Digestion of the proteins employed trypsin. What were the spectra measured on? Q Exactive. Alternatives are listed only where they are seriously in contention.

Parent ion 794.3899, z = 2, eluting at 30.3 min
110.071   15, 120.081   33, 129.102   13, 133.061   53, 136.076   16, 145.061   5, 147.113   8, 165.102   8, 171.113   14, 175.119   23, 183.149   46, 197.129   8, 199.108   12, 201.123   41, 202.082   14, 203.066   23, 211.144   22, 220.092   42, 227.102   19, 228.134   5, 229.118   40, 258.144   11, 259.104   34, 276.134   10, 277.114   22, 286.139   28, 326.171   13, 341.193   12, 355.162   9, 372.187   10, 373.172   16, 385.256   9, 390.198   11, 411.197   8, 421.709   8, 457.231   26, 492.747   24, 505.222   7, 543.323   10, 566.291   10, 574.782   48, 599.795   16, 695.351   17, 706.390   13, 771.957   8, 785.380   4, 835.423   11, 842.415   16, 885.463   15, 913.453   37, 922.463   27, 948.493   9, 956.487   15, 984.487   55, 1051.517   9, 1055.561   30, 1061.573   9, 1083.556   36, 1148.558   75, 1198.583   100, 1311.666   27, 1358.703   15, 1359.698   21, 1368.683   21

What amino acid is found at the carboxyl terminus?
Asparagine, symbol N.

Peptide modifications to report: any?
No.

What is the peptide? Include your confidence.
SPRPQEFAAVDLGSN [0.99]

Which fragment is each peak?
1198.583 (b11), 984.487 (b9), 133.061 (y1), 220.092 (y2), 201.123 (int DL-28), 229.118 (int DL), 913.453 (b8), 1083.556 (b10), 259.104 (y3-18), 120.081 (imm. F), 1055.561 (a10), 286.139 (int AVD), 1311.666 (b12), 457.231 (b8(2+)), 492.747 (b9(2+)), 203.066 (y2-17), 277.114 (y3), 1368.683 (b13), 695.351 (b6), 842.415 (b7), 373.172 (y4-17), 599.795 (b11(2+)), 956.487 (a9), 171.113 (int AV), 202.082 (y2-18), 341.193 (b3), 390.198 (y4), 258.144 (int LGS), 372.187 (y4-18), 355.162 (int PQE), 421.709 (b7(2+)), 505.222 (y5), 145.061 (int GS), 785.380 (precursor-18(2+))

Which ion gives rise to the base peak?
m/z 1198.583 is assigned as b11, that is, the first 11 residues (SPRPQEFAAVD), charge 1+.